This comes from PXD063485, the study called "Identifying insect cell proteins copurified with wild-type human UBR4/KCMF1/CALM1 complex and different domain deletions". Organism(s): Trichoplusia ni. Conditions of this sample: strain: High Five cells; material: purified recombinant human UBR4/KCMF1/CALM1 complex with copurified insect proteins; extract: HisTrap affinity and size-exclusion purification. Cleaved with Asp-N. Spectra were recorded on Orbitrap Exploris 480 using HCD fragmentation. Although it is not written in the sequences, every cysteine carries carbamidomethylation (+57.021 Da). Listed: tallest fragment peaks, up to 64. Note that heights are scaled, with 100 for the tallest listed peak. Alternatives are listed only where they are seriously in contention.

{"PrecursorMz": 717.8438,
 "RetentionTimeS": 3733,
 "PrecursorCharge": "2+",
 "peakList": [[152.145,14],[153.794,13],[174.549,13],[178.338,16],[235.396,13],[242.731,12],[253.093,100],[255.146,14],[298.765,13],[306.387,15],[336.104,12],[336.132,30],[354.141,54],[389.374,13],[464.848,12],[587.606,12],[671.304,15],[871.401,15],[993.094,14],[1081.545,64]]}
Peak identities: 255.15 y2 +HV | 871.40 y9 | 1081.55 y11 +PL | 253.09 b2 +DH | 354.14 b3 +T | 336.13 b3-H2O
Interpretation: DHTPLSLACAGGHV (strong)
Modified residues: only the fixed ones
Formula: C60H95N19O20S
Theoretical neutral mass: 1433.6721 Da
Precursor mass error: +0.6 ppm
Backbone bonds with an ion: 4 of 13
Neutral mass: 1433.673 Da